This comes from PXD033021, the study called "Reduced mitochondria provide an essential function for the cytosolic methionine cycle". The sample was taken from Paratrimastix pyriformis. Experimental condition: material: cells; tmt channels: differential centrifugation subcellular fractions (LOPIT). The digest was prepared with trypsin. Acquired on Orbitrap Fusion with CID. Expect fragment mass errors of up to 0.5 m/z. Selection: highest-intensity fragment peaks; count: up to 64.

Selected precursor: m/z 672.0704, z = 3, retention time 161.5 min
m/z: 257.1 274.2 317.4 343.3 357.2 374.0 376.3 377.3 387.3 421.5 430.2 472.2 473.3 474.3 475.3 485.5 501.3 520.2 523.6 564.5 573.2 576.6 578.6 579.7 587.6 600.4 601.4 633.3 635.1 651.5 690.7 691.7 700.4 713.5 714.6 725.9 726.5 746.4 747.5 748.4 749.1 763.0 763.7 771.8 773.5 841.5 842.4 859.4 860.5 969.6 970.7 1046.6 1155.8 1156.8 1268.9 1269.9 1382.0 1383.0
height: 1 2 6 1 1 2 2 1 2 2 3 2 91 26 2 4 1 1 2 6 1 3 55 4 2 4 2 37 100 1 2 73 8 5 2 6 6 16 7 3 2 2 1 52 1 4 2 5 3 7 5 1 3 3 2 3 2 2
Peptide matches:
#1 (+229.16)-LSAVLQQWLLC(+57.02)PK(+229.16), very strong
Bond coverage: 10 of 12 | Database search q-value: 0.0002 | Protein match: S1/P1 Nuclease (PAPYR_6817, A0ABQ8UEG6) | Protein's organism: Paratrimastix pyriformis | Residues whose order the peaks leave open: L1-S2
Fragment assignments: 317.4 y3++; 376.3 y1; 430.2 b2; 473.3 y2; 474.3 y2 isotope; 485.5 b7++; 501.3 b3; 578.6 b8++; 600.4 b4; 601.4 b4 isotope; 633.3 y3; 635.1 b9++; 691.7 b10++; 713.5 b5; 714.6 b5 isotope; 746.4 y4; 747.5 y4 isotope; 771.8 b11++; 859.4 y5; 860.5 y5 isotope; 969.6 b7; 970.7 b7 isotope; 1155.8 b8; 1156.8 b8 isotope